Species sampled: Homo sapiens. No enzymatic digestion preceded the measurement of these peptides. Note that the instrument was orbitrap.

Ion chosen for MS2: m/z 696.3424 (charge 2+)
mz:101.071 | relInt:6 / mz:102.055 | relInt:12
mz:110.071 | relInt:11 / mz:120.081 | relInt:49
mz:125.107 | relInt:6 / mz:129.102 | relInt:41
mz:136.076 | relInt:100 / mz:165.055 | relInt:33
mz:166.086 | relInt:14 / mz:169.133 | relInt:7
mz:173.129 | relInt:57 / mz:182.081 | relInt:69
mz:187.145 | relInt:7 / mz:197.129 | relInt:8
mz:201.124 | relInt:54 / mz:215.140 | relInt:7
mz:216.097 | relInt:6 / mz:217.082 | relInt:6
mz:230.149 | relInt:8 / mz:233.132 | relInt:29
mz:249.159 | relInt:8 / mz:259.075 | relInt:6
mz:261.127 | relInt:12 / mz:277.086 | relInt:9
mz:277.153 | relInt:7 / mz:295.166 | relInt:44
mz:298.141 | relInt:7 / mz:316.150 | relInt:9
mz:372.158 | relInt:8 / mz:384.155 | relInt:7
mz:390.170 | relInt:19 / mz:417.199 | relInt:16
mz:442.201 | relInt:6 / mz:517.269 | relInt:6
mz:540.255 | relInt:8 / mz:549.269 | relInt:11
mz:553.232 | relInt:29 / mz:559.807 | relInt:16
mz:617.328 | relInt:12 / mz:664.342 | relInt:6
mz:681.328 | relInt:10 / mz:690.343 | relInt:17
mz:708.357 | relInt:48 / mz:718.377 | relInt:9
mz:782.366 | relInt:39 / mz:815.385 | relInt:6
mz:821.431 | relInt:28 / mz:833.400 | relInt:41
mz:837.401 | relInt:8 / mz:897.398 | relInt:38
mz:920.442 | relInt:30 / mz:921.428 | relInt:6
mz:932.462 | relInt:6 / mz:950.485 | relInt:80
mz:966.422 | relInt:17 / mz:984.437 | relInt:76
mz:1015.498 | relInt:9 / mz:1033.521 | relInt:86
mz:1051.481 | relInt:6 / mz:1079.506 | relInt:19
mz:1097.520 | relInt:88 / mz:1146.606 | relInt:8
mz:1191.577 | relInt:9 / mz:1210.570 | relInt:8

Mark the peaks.
* 182.08 = y1 +Y
* 295.17 = y2 +I
* 442.20 = y3 +M[Oxidation]
* 201.12 = b2 +LS
* 316.15 = b3 +D
* 417.20 = b4 +T
* 708.36 = b6 +KY
* 950.49 = b8 +LE
* 1097.52 = b9 +M[Oxidation]
* 549.27 = b9++
* 277.15 = y2-H2O
* 553.23 = y4-H2O
* 298.14 = b3-H2O
* 690.34 = b6-H2O
* 1033.52 = b9-CH4SO
* 1079.51 = b9-H2O
* 540.26 = b9-H2O++
* 1146.61 = b10-CH4SO
* 173.13 = a2
* 664.34 = p-CH4SO++
* 217.08 = int(DT)
* 230.15 = int(TK)
* 233.13 = int(M[Oxidation]I-CO)
* 259.08 = int(EM[Oxidation]-H2O)
* 261.13 = int(M[Oxidation]I)
* 277.09 = int(EM[Oxidation])
* 372.16 = int(LEM[Oxidation]-H2O)
* 390.17 = int(LEM[Oxidation])
* 102.06 = Imm-E
* 136.08 = Imm-Y

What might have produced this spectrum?
1) LSDTKYLEM[Oxidation]IY (firm)

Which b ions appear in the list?
b2, b3, b4, b6, b8 and b9.

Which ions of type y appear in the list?
y1, y2 and y3.